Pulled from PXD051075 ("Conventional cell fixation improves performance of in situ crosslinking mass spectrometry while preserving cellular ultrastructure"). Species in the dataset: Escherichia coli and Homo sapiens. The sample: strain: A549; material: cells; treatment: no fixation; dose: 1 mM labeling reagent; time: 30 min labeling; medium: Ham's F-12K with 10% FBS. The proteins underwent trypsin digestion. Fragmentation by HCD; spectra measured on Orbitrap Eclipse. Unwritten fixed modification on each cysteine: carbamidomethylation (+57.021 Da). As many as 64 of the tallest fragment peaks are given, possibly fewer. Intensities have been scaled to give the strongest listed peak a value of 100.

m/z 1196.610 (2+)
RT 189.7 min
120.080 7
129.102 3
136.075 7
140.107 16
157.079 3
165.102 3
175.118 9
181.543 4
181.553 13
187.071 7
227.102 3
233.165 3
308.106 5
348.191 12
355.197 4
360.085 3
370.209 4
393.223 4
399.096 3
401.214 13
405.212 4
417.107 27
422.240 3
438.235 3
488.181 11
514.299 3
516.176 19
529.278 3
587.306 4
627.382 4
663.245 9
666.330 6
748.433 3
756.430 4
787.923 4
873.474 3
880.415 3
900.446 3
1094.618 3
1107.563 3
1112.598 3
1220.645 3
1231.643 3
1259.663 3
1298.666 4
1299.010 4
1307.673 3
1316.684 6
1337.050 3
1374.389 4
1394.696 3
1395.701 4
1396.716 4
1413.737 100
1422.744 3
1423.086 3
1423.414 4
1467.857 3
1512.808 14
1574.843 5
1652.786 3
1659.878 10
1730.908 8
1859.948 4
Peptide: YK(+56.03)GQEAFVPGFNIEELLPER (confidence 90%)
Mods: propionylation on K2; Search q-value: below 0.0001; Protein match: Carbonic anhydrase 12 (CA12, O43570); Order not shown by the fragments: Y1-K2, N12-E14, P18-E19
Explained peaks:
y1	175.118
y3	401.214
y4	514.299
y5	627.382
y6	756.430
y9	1112.598
y10	1259.663
y11	1316.684
y12	1413.737
y13	1512.808
y14	1659.878
y15	1730.908
y16	1859.948
b2	348.191
b3	405.212
b7	880.415
y11-H2O	1298.666
y12-NH3	1396.716
PE internal	227.102
K(+56.03)GQ internal	370.209
PGFNI internal	529.278
immonium F	120.080
immonium Y	136.075